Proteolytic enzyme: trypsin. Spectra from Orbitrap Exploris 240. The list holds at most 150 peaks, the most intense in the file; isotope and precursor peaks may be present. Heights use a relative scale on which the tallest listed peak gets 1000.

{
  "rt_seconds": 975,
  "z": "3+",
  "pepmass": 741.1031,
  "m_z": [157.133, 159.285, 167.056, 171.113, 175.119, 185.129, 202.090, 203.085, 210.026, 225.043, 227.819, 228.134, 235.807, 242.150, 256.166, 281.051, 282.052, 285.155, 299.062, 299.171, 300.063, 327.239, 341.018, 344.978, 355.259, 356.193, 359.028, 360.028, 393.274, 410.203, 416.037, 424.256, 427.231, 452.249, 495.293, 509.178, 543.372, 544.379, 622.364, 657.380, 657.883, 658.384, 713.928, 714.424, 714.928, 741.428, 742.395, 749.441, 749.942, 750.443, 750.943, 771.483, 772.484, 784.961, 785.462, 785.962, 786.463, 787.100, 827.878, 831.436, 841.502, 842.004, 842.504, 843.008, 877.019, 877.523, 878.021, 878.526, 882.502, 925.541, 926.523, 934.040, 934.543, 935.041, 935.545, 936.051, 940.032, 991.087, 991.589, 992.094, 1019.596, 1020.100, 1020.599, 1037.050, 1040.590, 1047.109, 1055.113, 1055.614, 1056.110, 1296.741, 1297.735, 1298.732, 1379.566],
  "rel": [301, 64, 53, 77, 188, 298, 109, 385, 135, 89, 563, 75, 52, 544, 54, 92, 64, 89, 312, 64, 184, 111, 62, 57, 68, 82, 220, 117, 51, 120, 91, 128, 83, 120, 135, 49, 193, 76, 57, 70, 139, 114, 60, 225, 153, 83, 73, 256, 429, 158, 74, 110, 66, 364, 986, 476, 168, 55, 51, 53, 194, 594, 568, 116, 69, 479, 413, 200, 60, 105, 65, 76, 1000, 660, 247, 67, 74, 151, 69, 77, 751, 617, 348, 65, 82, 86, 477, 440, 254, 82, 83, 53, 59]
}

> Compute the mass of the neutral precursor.
It comes to 2220.287 Da, via (m/z − 1.00728) × 3.

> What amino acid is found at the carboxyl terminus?
It is arginine (R).

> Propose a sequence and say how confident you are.
* IAGLNALAAIASVIGDLDRIVR - 99%

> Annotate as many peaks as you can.
| m/z | ion |
|---|---|
| 157.133 | a2 |
| 175.119 | y1 |
| 185.129 | b2 |
| 242.150 | b3 |
| 256.166 | int. ALA |
| 285.155 | int. GLN |
| 299.171 | int. LNA |
| 356.193 | int. AGLN |
| 452.249 | b5-NH3 |
| 543.372 | y4 |
| 544.379 | y4 M+1 |
| 657.380 | y12++ |
| 713.928 | y13++ |
| 749.441 | y14++ |
| 749.942 | y14++ M+1 |
| 750.443 | y14++ M+2 |
| 750.943 | y14++ M+3 |
| 771.483 | y6 |
| 772.484 | y6 M+1 |
| 784.961 | y15++ |
| 841.502 | y16++ |
| 877.019 | y17++ |
| 934.040 | y18++ |